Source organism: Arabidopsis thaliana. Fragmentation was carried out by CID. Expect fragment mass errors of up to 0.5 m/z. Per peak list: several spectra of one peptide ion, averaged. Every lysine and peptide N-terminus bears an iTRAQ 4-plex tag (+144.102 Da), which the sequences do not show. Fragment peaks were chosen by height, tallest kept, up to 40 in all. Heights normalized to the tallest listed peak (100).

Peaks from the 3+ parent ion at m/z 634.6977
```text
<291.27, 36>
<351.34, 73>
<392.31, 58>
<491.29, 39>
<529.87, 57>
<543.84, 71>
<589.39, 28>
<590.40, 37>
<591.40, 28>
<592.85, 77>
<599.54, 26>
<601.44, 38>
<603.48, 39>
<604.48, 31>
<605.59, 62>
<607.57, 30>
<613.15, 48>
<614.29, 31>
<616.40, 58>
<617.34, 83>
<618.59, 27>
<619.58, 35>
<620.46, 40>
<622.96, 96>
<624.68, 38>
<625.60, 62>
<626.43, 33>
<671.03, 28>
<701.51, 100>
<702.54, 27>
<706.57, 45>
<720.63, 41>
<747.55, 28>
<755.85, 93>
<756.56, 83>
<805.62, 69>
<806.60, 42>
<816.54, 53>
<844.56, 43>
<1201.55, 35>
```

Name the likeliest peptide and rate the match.
LVVDTTANQDPLVTK - 0.99

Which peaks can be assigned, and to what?
mz,ion
291.27,y1
351.34,y5^2
392.31,y2
491.29,y3
529.87,y8^2
543.84,b9^2
601.44,b10^2
604.48,y4
701.51,y5
702.54,y5+i
706.57,b12^2
755.85,b13^2
816.54,y6
844.56,b7

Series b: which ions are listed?
b7, b9, b10, b12 and b13.

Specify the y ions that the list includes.
y1, y2, y3, y4, y5, y6 and y8.

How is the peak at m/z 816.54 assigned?
Peak at m/z 816.54, assigned y6: the last 6 residues (DPLVTK), charge 1+.

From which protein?
Superoxide dismutase [Mn] 1, mitochondrial (MSD1, O81235), residues 167 to 181.